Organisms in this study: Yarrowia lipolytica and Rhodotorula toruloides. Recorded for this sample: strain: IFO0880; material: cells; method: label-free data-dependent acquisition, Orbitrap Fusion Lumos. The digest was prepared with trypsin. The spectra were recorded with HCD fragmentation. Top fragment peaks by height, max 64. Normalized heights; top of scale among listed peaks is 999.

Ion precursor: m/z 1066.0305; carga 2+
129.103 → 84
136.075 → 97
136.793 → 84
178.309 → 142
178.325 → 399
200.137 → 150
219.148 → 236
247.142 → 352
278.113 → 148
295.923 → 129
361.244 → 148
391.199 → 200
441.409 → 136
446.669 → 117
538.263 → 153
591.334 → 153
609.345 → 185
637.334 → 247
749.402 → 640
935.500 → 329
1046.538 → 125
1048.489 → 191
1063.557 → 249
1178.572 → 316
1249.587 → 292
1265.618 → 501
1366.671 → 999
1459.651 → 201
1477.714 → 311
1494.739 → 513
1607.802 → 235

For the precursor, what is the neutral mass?
2130.046 Da; that is (m/z − 1.00728) times 2.

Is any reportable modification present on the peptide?
None.

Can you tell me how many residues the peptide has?
Residue count: 19.

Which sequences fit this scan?
1. VFYNLQTSDQSVGTTELTK (prob. 0.99)

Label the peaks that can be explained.
129.103 → y1-H2O
136.075 → Y immonium
219.148 → a2
247.142 → b2
278.113 → int YN
361.244 → y3
391.199 → int YNL
538.263 → int FYNL
591.334 → y5
637.334 → b5
749.402 → y7
935.500 → y9
1046.538 → y10-NH3
1063.557 → y10
1178.572 → y11
1265.618 → y12
1366.671 → y13
1477.714 → y14-NH3
1494.739 → y14
1607.802 → y15

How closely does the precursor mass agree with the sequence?
m/z (calc) = 1066.0313; error = -0.8 ppm.

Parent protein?
ubiquitinyl hydrolase 1 (Rt10032_c08g3463, A0A511KHV7, Rhodotorula toruloides), residues 298 to 316; number of other genes with the same peptide: 3.

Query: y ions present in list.
y3, y5, y7, y9, y10, y11, y12, y13, y14 and y15.